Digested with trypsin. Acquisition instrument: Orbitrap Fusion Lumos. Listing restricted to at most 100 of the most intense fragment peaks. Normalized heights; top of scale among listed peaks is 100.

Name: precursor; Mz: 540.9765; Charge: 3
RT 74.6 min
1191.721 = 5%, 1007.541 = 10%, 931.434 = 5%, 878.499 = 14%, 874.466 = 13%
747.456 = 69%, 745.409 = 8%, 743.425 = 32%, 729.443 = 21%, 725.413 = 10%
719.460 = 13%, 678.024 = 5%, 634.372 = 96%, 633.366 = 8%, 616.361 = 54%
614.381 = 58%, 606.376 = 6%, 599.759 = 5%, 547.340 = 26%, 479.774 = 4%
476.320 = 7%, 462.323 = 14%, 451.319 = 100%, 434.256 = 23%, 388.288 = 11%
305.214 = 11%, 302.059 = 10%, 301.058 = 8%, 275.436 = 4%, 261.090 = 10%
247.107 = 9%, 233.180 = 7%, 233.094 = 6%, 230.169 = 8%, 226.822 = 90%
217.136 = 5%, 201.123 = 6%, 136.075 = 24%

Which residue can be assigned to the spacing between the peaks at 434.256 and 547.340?
Spacing 113.084 -> leucine or isoleucine (L/I), residue mass 113.084.

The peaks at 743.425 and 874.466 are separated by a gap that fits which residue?
Subtraction gives 131.041, which matches the residue mass of methionine (M) (131.040).

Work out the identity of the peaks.
136.075 = imm Y, 201.123 = int LS, 233.094 = int ME-CO, 261.090 = int ME, 305.214 = tag ion, 434.256 = b1, 451.319 = y1, 547.340 = b2, 606.376 = a3, 614.381 = y2, 616.361 = b3-H2O, 634.372 = b3, 719.460 = a4, 725.413 = y3-H2O, 729.443 = b4-H2O, 743.425 = y3, 747.456 = b4, 874.466 = y4, 878.499 = b5, 1007.541 = b6

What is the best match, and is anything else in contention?
[+304.2071]-ELSLMEYK[+304.2071] 99%

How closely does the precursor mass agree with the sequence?
theoretical_mz=540.9769; error=-0.8 ppm.

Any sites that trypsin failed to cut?
Count: 0.